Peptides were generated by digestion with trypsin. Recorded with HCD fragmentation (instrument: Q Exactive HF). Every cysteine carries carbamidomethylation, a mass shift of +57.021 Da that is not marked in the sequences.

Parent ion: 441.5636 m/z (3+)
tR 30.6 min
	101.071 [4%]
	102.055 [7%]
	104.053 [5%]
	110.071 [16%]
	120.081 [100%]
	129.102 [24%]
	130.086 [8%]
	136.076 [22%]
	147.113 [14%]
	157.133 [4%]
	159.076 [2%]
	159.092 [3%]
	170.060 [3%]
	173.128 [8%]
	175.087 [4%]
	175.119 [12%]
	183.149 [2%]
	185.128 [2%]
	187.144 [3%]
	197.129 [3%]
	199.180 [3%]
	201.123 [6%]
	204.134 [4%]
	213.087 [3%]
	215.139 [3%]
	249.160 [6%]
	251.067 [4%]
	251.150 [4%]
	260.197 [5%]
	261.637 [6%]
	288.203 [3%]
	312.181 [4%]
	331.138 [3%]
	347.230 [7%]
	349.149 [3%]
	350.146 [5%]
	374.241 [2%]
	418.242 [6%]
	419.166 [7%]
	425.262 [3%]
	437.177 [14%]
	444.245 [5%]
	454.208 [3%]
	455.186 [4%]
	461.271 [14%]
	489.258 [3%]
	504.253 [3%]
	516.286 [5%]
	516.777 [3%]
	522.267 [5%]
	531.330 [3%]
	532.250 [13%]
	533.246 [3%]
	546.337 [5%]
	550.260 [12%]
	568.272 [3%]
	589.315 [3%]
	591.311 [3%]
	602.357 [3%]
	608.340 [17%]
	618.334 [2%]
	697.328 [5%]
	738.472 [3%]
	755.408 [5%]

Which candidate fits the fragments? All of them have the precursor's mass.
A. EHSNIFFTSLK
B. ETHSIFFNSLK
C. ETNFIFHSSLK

B
Matches (b and y ions) = 4 for A, 9 for B and 4 for C.

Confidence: confident
Fragment annotation: 102.055 = a1, 110.071 = H immonium, 120.081 = F immonium, 129.102 = y1-H2O, 130.086 = y1-NH3, 147.113 = y1, 173.128 = internal-SI-CO, 201.123 = internal-SI, 213.087 = b2-H2O, 260.197 = y2, 331.138 = internal-FNS-H2O, 347.230 = y3, 349.149 = internal-FNS, 350.146 = b3-H2O, 437.177 = b4-H2O, 444.245 = y4-NH3, 455.186 = b4, 461.271 = y4, 522.267 = internal-IFFN, 532.250 = b9(2+), 550.260 = b5-H2O, 568.272 = b5, 591.311 = y5-NH3, 608.340 = y5, 697.328 = b6-H2O, 755.408 = y6